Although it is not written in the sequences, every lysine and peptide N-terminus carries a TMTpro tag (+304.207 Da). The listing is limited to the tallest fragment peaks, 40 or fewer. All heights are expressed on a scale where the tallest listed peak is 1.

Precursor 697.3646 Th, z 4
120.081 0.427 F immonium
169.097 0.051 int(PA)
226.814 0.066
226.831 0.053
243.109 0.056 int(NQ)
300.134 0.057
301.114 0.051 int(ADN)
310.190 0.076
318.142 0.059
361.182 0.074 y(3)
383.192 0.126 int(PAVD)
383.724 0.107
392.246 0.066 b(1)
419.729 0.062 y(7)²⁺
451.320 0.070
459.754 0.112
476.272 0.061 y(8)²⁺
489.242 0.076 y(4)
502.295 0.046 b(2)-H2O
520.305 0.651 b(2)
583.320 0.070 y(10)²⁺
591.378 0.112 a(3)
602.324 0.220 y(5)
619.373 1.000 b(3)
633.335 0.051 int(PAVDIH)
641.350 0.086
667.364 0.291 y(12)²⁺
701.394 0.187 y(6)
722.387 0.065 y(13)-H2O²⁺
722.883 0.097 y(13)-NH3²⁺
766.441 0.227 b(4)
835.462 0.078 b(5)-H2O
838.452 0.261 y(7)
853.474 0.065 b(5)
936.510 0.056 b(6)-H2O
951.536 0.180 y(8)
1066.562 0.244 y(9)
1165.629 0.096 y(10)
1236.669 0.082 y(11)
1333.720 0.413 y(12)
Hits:
  SQVFSTAADNQPAVDIHVLQGER: 99%
Chemical formula: C114[13C]7H193N33[15N]2O40 | Calculated monoisotopic mass: 2785.4320 Da | Error: -1.0 ppm | Intensity explained: 89% | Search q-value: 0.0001 | Protein match: Chaperone protein DnaK (dnaK, Q6MNF8) | Position in protein: 415-437 | Protein's organism: Bdellovibrio bacteriovorus | Measured neutral mass: 2785.429 Da | Stretches of unproven order: T6-Q11, G21-R23

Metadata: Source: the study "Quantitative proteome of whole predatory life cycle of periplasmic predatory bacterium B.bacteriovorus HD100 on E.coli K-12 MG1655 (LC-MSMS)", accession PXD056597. Sample source (organism): Bdellovibrio bacteriovorus HD100. Protein cleavage by trypsin. The peptides were measured on Orbitrap Fusion Lumos.